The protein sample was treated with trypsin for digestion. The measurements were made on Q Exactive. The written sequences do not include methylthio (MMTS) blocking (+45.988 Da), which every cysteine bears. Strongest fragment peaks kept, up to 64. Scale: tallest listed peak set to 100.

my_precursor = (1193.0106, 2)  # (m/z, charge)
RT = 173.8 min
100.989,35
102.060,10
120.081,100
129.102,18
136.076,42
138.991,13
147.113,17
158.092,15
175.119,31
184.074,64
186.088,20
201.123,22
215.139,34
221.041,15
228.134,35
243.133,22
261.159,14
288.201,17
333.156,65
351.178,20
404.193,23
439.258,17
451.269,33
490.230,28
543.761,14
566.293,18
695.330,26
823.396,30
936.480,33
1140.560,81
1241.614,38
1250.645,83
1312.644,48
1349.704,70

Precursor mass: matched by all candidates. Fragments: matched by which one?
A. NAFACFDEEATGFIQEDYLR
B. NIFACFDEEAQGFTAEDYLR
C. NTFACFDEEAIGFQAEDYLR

A; NAFACFDEEATGFIQEDYLR. For the b and y ions, the match counts are 13 for A, 6 for B and 5 for C.

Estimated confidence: 99%
Fragment assignments: 175.119 = y1, 288.201 = y2, 451.269 = y3, 566.293 = y4, 695.330 = y5, 823.396 = y6, 936.480 = y7, 1140.560 = y9, 1241.614 = y10, 1312.644 = y11, 186.088 = b2, 333.156 = b3, 404.193 = b4, 158.092 = a2, 221.041 = AC internal, 261.159 = FI internal, 120.081 = immonium F, 136.076 = immonium Y